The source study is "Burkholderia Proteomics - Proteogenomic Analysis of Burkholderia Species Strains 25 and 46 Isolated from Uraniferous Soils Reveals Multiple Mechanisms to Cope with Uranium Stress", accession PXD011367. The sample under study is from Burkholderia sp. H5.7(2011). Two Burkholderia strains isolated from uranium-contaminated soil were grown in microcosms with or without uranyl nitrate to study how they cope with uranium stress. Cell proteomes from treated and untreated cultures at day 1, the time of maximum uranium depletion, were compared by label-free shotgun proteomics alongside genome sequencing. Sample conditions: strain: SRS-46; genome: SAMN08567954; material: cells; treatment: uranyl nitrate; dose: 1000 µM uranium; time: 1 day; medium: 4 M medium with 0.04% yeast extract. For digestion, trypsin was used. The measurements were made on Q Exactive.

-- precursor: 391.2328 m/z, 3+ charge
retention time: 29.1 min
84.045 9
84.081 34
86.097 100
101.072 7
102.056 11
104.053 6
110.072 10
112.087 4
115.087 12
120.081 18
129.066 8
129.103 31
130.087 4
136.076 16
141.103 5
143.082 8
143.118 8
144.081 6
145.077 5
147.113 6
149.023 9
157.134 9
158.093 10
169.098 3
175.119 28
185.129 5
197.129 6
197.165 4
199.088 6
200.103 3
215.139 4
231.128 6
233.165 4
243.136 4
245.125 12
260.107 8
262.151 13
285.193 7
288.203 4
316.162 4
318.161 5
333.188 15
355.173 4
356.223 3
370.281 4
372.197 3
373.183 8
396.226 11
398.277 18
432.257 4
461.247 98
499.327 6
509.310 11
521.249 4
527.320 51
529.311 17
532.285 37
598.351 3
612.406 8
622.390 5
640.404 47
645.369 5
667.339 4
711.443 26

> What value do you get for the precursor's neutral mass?
M = (m/z − 1.00728) × 3 = 1170.677 Da.

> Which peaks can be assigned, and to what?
{"86.10": "L/I immonium", "461.25": "y5", "527.32": "b5", "640.40": "b6", "532.29": "y6", "84.08": "K-NH3 immonium", "175.12": "y1", "711.44": "b7", "398.28": "b4", "333.19": "y3", "262.15": "y2", "245.13": "y2-NH3", "115.09": "int. AA-CO", "102.06": "E immonium", "509.31": "b5-H2O", "158.09": "y1-NH3", "84.05": "E-H2O immonium", "157.13": "int. LA-CO", "612.41": "a6", "143.08": "int. AA", "129.07": "int. AG", "373.18": "y4-NH3", "101.07": "int. AG-CO", "285.19": "b3", "231.13": "y5^2", "499.33": "a5", "645.37": "y7", "185.13": "int. LA", "622.39": "b6-H2O", "215.14": "int. IE-CO", "112.09": "R-NH3 immonium", "370.28": "a4", "243.14": "int. IE", "316.16": "y3-NH3", "169.10": "b2-NH3", "356.22": "b7^2", "372.20": "y4-H2O", "200.10": "int. AAG"}

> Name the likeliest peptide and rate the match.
{"KGVIELAAGASR": 0.99}

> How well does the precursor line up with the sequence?
The theoretical m/z is 391.2313, which gives an error of +3.8 ppm.

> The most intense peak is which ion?
That's L/I immonium at m/z 86.097, in other words the immonium ion of leucine or isoleucine.

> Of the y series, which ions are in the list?
y1, y2, y3, y5, y6 and y7.

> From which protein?
LexA repressor (lexA, A0A0J6A5K1, Burkholderia cepacia), residues 53 to 64; number of other genes with the same peptide: 1.